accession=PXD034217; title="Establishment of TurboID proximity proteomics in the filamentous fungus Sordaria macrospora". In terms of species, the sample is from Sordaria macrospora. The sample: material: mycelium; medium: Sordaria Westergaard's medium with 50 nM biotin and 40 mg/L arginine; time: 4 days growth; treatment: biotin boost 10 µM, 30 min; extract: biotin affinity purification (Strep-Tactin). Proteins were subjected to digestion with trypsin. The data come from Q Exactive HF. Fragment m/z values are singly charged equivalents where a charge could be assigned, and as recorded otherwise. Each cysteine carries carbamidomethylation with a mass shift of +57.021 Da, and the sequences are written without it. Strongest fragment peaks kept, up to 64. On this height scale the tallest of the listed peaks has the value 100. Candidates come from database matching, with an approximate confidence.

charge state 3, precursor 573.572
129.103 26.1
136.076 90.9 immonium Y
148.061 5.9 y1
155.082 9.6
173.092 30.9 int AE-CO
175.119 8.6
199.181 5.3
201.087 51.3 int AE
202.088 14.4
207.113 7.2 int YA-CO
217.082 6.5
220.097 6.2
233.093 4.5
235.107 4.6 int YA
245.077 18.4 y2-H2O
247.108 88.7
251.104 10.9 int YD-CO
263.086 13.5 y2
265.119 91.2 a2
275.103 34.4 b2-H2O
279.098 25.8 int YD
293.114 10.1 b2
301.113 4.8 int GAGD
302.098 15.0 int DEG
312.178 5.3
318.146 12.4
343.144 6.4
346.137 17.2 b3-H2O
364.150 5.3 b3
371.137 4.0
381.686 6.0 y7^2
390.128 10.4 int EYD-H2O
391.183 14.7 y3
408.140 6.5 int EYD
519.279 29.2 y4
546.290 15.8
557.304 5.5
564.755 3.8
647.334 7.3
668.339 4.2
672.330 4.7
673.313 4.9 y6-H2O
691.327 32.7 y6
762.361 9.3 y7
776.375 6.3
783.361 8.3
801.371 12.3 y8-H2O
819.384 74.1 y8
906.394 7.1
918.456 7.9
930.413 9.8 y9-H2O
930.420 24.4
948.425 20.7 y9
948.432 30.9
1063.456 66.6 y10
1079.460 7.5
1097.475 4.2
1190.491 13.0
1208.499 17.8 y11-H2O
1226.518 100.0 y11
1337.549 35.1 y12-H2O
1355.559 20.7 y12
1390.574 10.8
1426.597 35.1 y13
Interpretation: EYAEYDEGAGDKKDE, 0.99
Monoisotopic mass: 1717.6955 Da | Cleavages seen: 12 of 14 | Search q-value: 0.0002 | Protein: Cupin type-2 domain-containing protein (SMACR_00526, A0A8S9A5J4) | Precursor neutral mass: 1717.694 Da | Order taken from the database: E1-Y2, G10-D11